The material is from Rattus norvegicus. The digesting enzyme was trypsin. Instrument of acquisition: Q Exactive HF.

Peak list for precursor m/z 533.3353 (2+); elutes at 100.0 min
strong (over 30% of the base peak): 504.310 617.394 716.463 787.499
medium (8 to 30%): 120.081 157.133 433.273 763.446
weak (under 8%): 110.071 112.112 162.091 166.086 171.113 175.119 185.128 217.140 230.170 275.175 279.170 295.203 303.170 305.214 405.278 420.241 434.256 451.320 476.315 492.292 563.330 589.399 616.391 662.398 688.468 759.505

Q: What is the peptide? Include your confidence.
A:
1) (tmtpro)-QALVAIF - very strong, 99%

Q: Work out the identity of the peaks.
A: 120.081 = immonium F | 157.133 = int(AL-CO) | 166.086 = y1 | 171.113 = int(VA) | 185.128 = int(AL) | 279.170 = y2 | 305.214 = whole tag | 405.278 = a1 | 433.273 = b1 | 476.315 = a2 | 504.310 = b2 | 589.399 = a3 | 617.394 = b3 | 688.468 = a4 | 716.463 = b4 | 759.505 = a5 | 787.499 = b5

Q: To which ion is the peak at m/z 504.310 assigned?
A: The peak at m/z 504.310 comes from b2, that is, the first 2 residues (QA), charge 1+.